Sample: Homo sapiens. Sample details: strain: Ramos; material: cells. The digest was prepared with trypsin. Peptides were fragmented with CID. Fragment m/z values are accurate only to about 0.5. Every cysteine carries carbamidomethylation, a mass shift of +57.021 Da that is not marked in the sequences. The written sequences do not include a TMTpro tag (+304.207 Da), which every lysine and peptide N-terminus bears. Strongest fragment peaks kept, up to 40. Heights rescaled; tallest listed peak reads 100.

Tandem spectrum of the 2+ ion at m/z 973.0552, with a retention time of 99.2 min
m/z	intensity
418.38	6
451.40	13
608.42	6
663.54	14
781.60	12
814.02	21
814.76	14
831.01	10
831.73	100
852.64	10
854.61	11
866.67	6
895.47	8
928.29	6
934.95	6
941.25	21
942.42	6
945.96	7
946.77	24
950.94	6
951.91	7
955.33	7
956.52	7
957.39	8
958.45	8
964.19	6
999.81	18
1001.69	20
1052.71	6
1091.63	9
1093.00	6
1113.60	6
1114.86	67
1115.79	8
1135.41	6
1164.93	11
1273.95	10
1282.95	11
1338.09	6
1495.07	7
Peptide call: STDFVFIPPEGK
Chance of being right: 0.80
Neutral mass: 1944.096 Da
Assignments: 451.40 is y1+, 608.42 is b3+, 831.73 is y5+, 854.61 is b5+, 964.19 is parent-H2O++, 1001.69 is b6+, 1091.63 is y7+, 1114.86 is b7+, 1115.79 is b7+ iso1, 1338.09 is y9+, 1495.07 is b11+